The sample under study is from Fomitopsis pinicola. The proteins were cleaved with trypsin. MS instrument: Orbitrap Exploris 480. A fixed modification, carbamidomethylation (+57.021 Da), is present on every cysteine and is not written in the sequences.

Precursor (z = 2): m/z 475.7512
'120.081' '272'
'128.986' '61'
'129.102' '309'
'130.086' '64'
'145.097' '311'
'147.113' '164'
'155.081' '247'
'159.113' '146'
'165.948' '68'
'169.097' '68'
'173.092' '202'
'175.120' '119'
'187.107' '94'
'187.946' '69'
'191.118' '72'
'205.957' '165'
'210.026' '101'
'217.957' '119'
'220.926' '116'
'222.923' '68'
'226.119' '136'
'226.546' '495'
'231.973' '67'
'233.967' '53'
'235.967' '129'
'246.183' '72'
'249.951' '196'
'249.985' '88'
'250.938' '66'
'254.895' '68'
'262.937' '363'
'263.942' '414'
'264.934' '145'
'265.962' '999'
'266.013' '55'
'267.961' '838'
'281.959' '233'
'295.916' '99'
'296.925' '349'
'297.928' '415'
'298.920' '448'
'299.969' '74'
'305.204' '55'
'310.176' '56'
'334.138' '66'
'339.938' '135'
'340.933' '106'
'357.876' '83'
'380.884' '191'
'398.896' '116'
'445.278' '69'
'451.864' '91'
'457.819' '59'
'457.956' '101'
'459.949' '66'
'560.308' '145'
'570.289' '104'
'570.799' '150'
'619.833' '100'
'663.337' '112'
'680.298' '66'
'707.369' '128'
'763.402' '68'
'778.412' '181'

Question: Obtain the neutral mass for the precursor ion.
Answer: A neutral mass of 949.488 Da follows from (m/z − 1.00728) × 2.

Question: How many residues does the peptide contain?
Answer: The peptide has 9 residues.

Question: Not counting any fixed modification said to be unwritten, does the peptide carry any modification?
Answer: No, nothing to report.

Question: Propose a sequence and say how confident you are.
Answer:
1. ATAFDAQVK (very strong, 99%)

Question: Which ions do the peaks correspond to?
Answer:
ion	m/z
y1+	147.11
y2+	246.18
y4+	445.28
y5+	560.31
y6+	707.37
y7+	778.41
b2+	173.09
y1-H2O+	129.10
y1-NH3+	130.09
b2-H2O+	155.08
b3-H2O+	226.12
a2+	145.10
imm. F	120.08

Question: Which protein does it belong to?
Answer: DUF1793-domain-containing protein (DAEQUDRAFT_753797, A0A165U2Q4, Daedalea quercina), residues 324 to 332 (other genes whose proteins hold it: 1).

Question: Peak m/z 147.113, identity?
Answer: The annotation at m/z 147.113 is y1+, which stands for the last residue (K), charge 1+.

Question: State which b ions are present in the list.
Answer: b2.